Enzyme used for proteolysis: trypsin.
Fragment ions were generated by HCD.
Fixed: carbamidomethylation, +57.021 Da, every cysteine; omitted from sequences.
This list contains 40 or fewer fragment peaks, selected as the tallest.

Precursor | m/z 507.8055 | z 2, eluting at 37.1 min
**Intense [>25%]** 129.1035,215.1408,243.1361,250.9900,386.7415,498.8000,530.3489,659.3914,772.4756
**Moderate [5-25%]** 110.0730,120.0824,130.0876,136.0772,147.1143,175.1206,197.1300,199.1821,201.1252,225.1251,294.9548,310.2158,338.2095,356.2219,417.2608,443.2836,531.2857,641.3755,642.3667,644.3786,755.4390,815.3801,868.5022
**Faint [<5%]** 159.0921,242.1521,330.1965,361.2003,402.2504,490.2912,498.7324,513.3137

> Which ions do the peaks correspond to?
y(1) +K 147.1143; y(3) +RN 417.2608; y(4) +L 530.3489; y(5) +E 659.3914; y(5)++ 330.1965; y(6) +I 772.4756; y(6)++ 386.7415; y(7)++ +L 443.2836; b(2) +EL 243.1361; b(3) +I 356.2219; b(7) 868.5022; y(1)-H2O 129.1035; y(1)-NH3 130.0876; y(5)-H2O 641.3755; y(5)-NH3 642.3667; b(2)-H2O 225.1251; b(3)-H2O 338.2095; a(2) 215.1408; precursor-H2O++ 498.8000

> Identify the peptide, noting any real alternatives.
1. ELIELRNK, 99%

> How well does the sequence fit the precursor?
The theoretical m/z is 507.8007, which gives an error of +9.4 ppm.

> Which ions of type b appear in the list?
b2, b3 and b7.

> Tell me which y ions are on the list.
y1, y3, y4, y5, y6 and y7.